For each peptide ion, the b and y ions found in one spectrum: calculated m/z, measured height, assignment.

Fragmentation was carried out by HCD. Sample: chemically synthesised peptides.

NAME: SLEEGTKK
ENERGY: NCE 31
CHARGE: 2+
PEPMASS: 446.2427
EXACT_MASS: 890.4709
Mass      height    Ion
-----------------------------
147.113   10        y1
201.123   38        b2
275.208   7         y2
330.166   5         b3
346.185   4         y6^2+
376.255   3         y3
402.727   13        y7^2+
433.277   19        y4
562.320   29        y5
691.362   100       y6
804.446   4         y7

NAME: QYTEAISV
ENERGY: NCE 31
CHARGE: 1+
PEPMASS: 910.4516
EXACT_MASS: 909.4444
Mass      height    Ion
-----------------------------
205.118   20        y2
292.129   86        b2
318.202   7         y3
393.177   47        b3
522.219   38        b4
593.257   100       b5
706.341   20        b6
793.373   5         b7

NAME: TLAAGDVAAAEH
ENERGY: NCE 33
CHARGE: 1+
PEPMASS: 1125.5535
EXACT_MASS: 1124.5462
Mass      height    Ion
-----------------------------
156.077   8         y1
215.139   29        b2
286.176   14        b3
356.156   67        y3
427.194   88        y4
498.231   100       y5
628.330   30        b7
699.367   30        b8
770.404   33        b9
840.385   32        y9
911.422   23        y10

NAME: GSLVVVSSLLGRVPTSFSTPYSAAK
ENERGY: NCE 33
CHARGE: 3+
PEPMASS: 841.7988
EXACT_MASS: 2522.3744
Mass      height    Ion
-----------------------------
147.113   30        y1
218.150   31        y2
258.145   50        b3
270.145   5         y5^2+
289.187   19        y3
357.213   86        b4
376.219   42        y4
456.282   45        b5
539.282   3         y5
555.350   9         b6
628.812   5         y12^2+
636.335   100       y6
729.414   3         b8
737.383   14        y7
756.396   11        y14^2+
784.907   48        y15^2+
824.415   25        y8
841.449   47        y16^2+
897.991   19        y17^2+
941.507   20        y18^2+
985.023   61        y19^2+
1034.557  64        y20^2+
1058.515  16        y10
1084.092  52        y21^2+
1133.626  14        y22^2+
1168.705  14        b12
1233.684  5         y24^2+
1256.616  34        y12
1267.773  16        b13
1355.684  5         y13
1568.807  5         y15

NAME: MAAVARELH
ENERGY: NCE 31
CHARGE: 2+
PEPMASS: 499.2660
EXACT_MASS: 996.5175
Mass      height    Ion
-----------------------------
156.077   100       y1
203.085   47        b2
269.161   16        y2
274.122   35        b3
362.709   7         y6^2+
373.190   4         b4
398.227   35        y7^2+
433.746   34        y8^2+
554.305   5         y4
600.329   3         b6
625.342   43        y5
724.410   30        y6
729.371   18        b7
795.447   68        y7
842.455   43        b8
866.484   40        y8